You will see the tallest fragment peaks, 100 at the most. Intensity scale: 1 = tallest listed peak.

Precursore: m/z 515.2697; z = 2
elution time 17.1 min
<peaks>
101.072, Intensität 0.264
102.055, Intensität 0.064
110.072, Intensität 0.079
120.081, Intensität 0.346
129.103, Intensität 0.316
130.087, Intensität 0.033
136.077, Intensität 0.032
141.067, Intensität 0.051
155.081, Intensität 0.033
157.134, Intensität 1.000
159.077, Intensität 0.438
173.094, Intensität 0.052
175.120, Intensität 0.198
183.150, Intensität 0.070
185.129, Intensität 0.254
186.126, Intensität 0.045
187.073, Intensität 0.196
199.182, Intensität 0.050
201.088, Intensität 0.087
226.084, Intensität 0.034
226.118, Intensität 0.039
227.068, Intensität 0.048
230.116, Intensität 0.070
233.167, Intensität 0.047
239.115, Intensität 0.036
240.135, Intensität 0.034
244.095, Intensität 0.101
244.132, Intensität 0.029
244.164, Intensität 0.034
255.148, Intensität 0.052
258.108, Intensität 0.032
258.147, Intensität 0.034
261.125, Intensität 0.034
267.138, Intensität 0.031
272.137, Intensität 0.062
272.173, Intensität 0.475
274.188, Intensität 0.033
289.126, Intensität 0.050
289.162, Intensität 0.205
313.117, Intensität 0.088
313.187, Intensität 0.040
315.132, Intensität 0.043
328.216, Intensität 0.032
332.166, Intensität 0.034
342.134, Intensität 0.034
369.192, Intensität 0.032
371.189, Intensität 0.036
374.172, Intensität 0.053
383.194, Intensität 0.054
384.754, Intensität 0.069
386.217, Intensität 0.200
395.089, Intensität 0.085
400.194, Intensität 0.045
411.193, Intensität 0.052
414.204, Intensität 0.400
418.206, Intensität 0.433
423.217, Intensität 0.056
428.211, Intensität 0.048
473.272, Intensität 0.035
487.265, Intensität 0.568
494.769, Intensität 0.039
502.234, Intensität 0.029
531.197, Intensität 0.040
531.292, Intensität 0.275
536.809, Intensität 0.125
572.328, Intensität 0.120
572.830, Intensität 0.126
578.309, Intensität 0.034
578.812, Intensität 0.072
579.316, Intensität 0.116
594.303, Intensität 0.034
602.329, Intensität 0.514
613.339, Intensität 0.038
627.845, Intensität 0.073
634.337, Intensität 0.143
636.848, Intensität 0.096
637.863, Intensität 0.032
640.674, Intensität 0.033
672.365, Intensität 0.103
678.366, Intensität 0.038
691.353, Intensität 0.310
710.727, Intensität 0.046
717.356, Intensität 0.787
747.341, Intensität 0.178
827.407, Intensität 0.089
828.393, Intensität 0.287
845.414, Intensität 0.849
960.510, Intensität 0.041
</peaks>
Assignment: AIQDAIENR
Estimated confidence: high, 90%
Modifications: none | Molecular formula: C42H72N14O16 | Theoretical neutral mass: 1028.5251 Da | Bond coverage: 7 of 8 | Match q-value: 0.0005 | Protein match: Uncharacterized protein (C3Y92_03600, A0A4P6HHW1) | Position in protein: 273-281 | Observed mass: 1028.525 Da | Order not shown by the fragments: A1-I2
Explained peaks:
* 175.120 = y1
* 289.162 = y2
* 418.206 = y3
* 531.292 = y4
* 602.329 = y5
* 717.356 = y6
* 845.414 = y7
* 185.129 = b2
* 313.187 = b3
* 428.211 = b4
* 272.137 = y2-NH3
* 400.194 = y3-H2O
* 827.407 = y7-H2O
* 828.393 = y7-NH3
* 414.204 = y7-H2O++
* 411.193 = b4-NH3
* 157.134 = a2
* 159.077 = int DA-CO
* 187.073 = int DA
* 244.095 = int QD
* 315.132 = int QDA
* 101.072 = imm. Q
* 102.055 = imm. E

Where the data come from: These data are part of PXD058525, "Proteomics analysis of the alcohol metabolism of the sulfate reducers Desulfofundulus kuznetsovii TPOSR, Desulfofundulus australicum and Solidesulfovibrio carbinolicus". Sample conditions: material: cells; genotype: wild type; treatment: electron donor: methanol; dose: 20 mM; medium: sulfate basal medium with cobalt and vitamin B12; time: mid-exponential phase. Digestion protease: trypsin. Run on Orbitrap Exploris 480, fragmented with HCD.